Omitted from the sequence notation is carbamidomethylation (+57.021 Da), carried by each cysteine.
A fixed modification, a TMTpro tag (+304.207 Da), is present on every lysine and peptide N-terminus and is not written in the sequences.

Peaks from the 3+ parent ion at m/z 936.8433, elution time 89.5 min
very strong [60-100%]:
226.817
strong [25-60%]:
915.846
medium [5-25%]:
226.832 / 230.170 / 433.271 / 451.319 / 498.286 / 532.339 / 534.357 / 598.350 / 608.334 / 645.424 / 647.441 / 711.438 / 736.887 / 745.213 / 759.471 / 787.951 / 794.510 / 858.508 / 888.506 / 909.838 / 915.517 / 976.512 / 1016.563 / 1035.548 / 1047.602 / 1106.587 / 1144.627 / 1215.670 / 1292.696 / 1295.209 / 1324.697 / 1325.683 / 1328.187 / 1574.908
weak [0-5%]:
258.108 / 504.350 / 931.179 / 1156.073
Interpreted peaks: 451.32 y1, 598.35 y2, 711.44 y3, 858.51 y4, 498.29 y5^2, 433.27 b2, 532.34 b3, 645.42 b4, 759.47 b5, 888.51 b6, 1016.56 b7, 1144.63 b8, 1215.67 b9, 534.36 y2-CH4SO, 647.44 y3-CH4SO, 794.51 y4-CH4SO, 504.35 a3, 931.18 prec-NH3^3
Likeliest peptide: AGVLNEQQAQELIDHFIM[+15.9949]K
Confidence: 99%
Close rivals: n/a
Modifications: oxidation on M18; Formula: C112[13C]14H204N28[15N]4O37S; Matched intensity: 35%; Cleavages seen: 13 of 18

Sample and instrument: For digestion, trypsin was used. The experiment used Orbitrap Fusion Lumos as its mass spectrometer.